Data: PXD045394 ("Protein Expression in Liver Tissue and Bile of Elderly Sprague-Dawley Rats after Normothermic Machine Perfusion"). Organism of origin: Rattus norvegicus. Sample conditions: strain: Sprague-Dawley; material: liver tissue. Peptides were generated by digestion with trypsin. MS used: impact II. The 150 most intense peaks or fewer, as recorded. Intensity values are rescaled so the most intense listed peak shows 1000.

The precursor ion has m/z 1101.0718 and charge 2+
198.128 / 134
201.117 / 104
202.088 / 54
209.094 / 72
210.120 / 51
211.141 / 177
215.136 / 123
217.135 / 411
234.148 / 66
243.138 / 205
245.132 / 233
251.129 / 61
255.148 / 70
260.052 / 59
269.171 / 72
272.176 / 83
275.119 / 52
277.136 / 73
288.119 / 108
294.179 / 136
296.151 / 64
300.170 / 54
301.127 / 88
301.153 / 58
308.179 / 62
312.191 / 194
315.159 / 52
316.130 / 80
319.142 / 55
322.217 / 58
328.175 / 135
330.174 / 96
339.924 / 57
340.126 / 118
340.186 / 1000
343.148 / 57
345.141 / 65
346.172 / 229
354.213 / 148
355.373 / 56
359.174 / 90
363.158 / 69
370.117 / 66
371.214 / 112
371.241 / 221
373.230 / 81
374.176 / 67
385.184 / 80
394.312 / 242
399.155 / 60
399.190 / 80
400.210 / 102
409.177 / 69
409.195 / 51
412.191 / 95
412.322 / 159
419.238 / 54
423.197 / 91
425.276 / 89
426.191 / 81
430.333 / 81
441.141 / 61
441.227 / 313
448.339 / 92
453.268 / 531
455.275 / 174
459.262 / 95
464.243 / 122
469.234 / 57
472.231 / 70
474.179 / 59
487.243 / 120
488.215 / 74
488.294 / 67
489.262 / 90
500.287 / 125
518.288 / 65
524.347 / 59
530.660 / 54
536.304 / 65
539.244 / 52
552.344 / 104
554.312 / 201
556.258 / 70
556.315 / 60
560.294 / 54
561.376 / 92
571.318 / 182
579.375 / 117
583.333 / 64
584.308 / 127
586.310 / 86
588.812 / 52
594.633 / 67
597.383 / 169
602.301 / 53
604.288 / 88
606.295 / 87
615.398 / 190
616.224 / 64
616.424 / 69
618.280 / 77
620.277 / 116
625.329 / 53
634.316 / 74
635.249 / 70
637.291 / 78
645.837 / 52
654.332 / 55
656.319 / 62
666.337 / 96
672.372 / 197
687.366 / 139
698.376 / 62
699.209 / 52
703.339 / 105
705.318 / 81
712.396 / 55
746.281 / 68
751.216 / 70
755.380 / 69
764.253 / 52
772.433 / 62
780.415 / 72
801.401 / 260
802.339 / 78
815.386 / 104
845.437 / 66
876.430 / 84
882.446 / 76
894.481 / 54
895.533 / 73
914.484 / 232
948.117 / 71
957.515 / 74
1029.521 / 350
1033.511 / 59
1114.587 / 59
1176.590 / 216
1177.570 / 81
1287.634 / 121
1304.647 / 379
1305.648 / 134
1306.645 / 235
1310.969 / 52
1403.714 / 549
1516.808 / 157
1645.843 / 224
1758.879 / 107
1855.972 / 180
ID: MLTPLELVQFDIETAEPVR (confidence 0.99)
Mods: none | Theoretical neutral mass: 2200.1450 Da | Precursor error: -7.2 ppm | Bonds covered: 14 of 18 | Protein match: Long-chain fatty acid transport protein 5 (Slc27a5, Q9ES38) | Residues: 460-478 | Precursor neutral mass: 2200.129 Da
Marked peaks:
371.241,y3
500.287,y4
571.318,y5
672.372,y6
801.401,y7
914.484,y8
1029.521,y9
1176.590,y10
1304.647,y11
1403.714,y12
1516.808,y13
1645.843,y14
1855.972,y16
245.132,b2
556.315,b5
354.213,y3-NH3
1287.634,y11-NH3
328.175,b3-H2O
217.135,a2
294.179,int LTP-H2O
312.191,int LTP
340.186,int PLE
399.190,int TAEP
425.276,int LTPL
453.268,int PLEL
1305.648,y11 M+1